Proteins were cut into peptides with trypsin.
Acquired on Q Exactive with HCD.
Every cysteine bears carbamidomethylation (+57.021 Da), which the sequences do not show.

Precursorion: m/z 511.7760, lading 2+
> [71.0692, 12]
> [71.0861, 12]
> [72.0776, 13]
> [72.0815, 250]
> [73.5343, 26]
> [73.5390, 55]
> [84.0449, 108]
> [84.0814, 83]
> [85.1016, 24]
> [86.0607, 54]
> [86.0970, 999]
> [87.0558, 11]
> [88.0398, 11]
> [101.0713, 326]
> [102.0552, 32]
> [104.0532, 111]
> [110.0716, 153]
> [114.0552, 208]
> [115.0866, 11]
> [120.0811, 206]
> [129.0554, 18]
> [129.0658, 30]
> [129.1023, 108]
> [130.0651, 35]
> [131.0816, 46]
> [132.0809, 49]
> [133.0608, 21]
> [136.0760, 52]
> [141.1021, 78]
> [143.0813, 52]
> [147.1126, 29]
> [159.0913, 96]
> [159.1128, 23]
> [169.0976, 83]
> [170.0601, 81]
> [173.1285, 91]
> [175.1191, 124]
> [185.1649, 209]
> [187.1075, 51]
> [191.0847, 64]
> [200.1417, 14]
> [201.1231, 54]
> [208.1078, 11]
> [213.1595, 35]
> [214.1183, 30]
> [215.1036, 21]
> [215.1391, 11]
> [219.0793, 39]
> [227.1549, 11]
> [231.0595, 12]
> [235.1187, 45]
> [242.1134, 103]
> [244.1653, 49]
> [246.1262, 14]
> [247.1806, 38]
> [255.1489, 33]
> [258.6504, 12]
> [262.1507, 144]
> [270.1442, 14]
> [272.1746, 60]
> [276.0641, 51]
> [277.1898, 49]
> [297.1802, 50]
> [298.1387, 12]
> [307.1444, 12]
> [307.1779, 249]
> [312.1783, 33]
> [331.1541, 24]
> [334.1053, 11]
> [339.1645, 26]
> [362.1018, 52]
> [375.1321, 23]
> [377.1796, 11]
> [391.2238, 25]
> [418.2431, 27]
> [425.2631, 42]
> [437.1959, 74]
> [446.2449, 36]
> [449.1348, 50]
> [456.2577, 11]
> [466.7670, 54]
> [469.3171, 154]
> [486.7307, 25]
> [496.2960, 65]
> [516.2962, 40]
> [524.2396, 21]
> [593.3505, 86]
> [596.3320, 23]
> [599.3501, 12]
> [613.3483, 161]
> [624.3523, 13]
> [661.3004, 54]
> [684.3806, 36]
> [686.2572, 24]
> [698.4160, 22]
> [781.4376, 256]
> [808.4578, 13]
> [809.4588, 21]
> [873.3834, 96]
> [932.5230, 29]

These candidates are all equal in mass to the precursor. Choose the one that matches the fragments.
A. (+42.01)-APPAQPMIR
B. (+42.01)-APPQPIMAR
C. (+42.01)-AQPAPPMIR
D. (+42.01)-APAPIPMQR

C, peptide (+42.01)-AQPAPPMIR. Compare the matched b and y ions: 4 for A, 2 for B, 11 for C and 2 for D.

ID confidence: 99%
Labelled peaks: 86.0970 -> imm(L/I), 101.0713 -> imm(Q), 781.4376 -> y7, 307.1779 -> y5++, 114.0552 -> b1, 613.3483 -> y5, 175.1191 -> y1, 104.0532 -> imm(M), 84.0449 -> imm(Q-NH3), 242.1134 -> b2, 86.0607 -> a1, 516.2962 -> y4, 684.3806 -> y6, 214.1183 -> a2, 339.1645 -> b3, 391.2238 -> y7++, 258.6504 -> y4++